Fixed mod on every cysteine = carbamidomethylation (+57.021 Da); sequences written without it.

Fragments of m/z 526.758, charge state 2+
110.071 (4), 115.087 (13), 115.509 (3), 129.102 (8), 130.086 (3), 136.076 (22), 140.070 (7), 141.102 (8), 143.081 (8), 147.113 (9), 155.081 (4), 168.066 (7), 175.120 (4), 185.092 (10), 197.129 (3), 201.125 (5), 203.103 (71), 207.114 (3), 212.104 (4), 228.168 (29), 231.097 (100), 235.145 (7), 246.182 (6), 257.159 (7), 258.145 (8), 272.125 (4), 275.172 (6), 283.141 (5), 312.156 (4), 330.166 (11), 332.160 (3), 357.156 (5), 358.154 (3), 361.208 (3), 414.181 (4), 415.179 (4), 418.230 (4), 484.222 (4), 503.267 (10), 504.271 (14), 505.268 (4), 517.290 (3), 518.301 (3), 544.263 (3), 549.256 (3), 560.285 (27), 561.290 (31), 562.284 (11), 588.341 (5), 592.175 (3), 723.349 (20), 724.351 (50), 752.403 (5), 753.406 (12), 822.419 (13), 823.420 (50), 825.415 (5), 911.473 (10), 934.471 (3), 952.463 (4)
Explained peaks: 147.11 y1 +K | 275.17 y2 +Q | 503.27 y4 +PM | 560.29 y5 +G | 723.35 y6 +Y | 822.42 y7 +V | 231.10 b2 +TE | 330.17 b3 +V | 129.10 y1-H2O | 130.09 y1-NH3 | 257.16 y2-H2O | 258.15 y2-NH3 | 312.16 b3-H2O | 203.10 a2 | 155.08 internal GP | 357.16 internal PMQ | 414.18 internal GPMQ | 136.08 Imm-Y
Candidates:
- TEVYGPMQK (99%)
Mods: none; Calculated monoisotopic mass: 1051.5008 Da; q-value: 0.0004; Measured neutral mass: 1051.501 Da; Order taken from the database: T1-E2, P6-M7

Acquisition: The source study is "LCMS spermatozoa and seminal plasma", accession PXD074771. The sample comes from Equus caballus. Recorded for this sample: material: spermatozoa (semen pellet). Enzymatic digestion was performed using trypsin. The peptide ions were fragmented by HCD; the mass spectrometer was Q Exactive HF.